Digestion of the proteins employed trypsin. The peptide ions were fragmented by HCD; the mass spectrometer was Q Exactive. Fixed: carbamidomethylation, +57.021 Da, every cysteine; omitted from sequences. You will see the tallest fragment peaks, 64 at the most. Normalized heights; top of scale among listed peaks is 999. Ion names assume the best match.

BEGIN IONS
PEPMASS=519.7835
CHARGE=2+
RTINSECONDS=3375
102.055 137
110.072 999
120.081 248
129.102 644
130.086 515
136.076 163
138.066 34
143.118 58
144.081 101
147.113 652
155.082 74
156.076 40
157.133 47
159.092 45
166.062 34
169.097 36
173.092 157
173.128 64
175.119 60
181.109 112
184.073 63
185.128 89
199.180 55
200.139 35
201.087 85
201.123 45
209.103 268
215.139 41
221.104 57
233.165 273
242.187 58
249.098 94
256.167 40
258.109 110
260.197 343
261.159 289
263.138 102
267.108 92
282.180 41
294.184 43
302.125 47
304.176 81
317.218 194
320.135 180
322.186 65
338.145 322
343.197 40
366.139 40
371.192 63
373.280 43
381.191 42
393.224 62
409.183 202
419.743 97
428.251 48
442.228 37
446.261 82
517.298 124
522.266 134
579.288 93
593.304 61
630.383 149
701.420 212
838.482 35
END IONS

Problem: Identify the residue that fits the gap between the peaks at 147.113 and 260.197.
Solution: The spacing of 113.084 matches leucine or isoleucine (L/I), whose residue mass is 113.084.

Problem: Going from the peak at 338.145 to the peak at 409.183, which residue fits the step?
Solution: Taking the difference yields 71.038, in agreement with alanine (A), residue mass 71.037.

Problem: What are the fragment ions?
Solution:
y1: 147.11
y2: 260.20
y3: 317.22
y4: 446.26
y5: 517.30
y6: 630.38
y7: 701.42
y8: 838.48
y8^2: 419.74
b2: 201.09
b3: 338.15
b4: 409.18
b5: 522.27
b6: 593.30
y1-H2O: 129.10
y1-NH3: 130.09
y2-H2O: 242.19
y4-H2O: 428.25
b3-H2O: 320.14
a2: 173.09
a4: 381.19
internal-AL-CO: 157.13
internal-HA-CO: 181.11
internal-AL: 185.13
internal-HA: 209.10
internal-EH-H2O: 249.10
internal-ALA: 256.17
internal-AEG: 258.11
internal-EH: 267.11
internal-HAL: 322.19
internal-LAEG: 371.19
internal-HALA: 393.22
E immonium: 102.06
H immonium: 110.07

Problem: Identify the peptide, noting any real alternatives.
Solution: AEHALAEGLK
How sure: 99%